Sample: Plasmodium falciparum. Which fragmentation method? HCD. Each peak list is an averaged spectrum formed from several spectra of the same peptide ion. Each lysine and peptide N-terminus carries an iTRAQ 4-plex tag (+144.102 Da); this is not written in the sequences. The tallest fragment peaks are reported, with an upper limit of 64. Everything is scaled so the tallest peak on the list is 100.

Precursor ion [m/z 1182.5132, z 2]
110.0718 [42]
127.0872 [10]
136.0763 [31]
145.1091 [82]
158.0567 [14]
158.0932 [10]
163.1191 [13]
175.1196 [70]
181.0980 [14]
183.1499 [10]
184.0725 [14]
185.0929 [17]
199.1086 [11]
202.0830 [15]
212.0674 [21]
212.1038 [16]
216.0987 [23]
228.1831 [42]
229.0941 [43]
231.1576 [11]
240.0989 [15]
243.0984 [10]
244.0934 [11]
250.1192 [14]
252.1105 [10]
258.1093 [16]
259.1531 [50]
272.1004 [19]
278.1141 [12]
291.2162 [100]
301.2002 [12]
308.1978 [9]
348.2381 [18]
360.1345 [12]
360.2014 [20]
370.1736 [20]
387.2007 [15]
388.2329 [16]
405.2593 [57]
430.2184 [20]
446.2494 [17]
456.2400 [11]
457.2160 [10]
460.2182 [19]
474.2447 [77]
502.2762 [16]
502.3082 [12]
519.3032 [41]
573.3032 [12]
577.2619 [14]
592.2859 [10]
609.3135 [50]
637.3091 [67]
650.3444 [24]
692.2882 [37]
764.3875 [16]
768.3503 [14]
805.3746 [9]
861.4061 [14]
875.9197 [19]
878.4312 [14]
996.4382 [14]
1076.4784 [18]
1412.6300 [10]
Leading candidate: NTNYMNNMNNMNNMNNK
Confidence in the match: 99%
Monoisotopic mass: 2363.0119 Da
Bond coverage: 12 of 16
Order not shown by the fragments: M8-M11
Ions assigned: imm. Y (136.0763); intact tag (145.1091); int. TN (216.0987); int. NN (229.0941); a1 (231.1576); int. NY-CO (250.1192); b1 (259.1531); int. NY (278.1141); y1 (291.2162); int. MNN (360.1345); b2 (360.2014); y2-NH3 (388.2329); y2 (405.2593); a3 (446.2494); b3-NH3 (457.2160); b3 (474.2447); y3-NH3 (502.2762); y3 (519.3032); a4 (609.3135); b4 (637.3091); y4 (650.3444); y5 (764.3875); b5 (768.3503); y6-NH3 (861.4061); y6 (878.4312); b7 (996.4382)